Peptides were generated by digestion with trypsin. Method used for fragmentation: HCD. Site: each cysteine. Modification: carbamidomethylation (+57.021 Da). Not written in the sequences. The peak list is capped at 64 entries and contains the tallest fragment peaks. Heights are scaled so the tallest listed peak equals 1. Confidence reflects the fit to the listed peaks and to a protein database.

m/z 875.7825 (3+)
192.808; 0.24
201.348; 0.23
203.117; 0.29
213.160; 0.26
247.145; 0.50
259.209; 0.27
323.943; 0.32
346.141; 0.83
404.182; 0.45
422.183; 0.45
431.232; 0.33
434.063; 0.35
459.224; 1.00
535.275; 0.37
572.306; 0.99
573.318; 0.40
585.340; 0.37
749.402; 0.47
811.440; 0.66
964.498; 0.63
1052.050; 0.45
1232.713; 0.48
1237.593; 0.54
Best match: [+26.0157]-FDGLLLSGLPTTFSDASQTLISCR (40%)
Assigned peaks: 422.183 [y3 +SCR]; 535.275 [y4 +I]; 749.402 [y6 +TL]; 964.498 [y8 +SQ]; 1237.593 [y11 +SDA]; 346.141 [b3 +[+26.0157]-FDG]; 459.224 [b4 +L]; 572.306 [b5 +L]; 811.440 [b8-H2O]; 431.232 [a4]